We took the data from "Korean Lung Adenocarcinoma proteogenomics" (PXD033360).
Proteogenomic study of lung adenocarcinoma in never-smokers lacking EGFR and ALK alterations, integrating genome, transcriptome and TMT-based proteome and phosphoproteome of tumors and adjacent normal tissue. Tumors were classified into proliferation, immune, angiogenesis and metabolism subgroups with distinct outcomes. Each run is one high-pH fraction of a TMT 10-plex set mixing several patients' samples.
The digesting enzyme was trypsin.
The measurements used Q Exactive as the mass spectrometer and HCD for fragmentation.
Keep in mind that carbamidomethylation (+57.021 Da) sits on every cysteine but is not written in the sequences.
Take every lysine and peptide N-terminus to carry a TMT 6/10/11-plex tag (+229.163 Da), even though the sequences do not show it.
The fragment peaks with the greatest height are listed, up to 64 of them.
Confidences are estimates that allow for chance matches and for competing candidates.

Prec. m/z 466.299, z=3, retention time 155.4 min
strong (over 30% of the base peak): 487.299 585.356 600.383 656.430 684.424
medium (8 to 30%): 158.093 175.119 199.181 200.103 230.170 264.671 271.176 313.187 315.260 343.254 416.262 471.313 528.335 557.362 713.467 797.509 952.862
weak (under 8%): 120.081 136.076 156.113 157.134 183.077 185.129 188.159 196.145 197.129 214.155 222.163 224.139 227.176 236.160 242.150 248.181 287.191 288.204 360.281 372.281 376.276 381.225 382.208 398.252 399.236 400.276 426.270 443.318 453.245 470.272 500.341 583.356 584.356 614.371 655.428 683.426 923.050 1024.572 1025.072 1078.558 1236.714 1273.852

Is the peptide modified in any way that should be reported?
No modifications to list.

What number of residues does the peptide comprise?
Peptide length = 11 residues.

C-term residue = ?
R (arginine).

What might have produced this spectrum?
LQGGVLLAQIR (99%)

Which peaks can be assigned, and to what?
internal-LA-CO (157.13), y1-NH3 (158.09), y1 (175.12), internal-LA (185.13), internal-LL-CO (199.18), internal-AQ (200.10), internal-QI-CO (214.16), internal-LL (227.18), cleaved tag (230.17), internal-QI (242.15), y2-NH3 (271.18), y2 (288.20), internal-LAQ (313.19), a1 (315.26), b1 (343.25), y3-H2O (398.25), y3-NH3 (399.24), y3 (416.26), internal-LLAQ (426.27), a2 (443.32), y4-NH3 (470.27), b2 (471.31), y4 (487.30), a3 (500.34), b3 (528.34), a4 (557.36), y5-NH3 (583.36), b4 (585.36), y5 (600.38), a5 (656.43), b5 (684.42), y6 (713.47), b6 (797.51)

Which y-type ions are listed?
y1, y2, y3, y4, y5 and y6.

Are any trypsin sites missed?
No missed sites.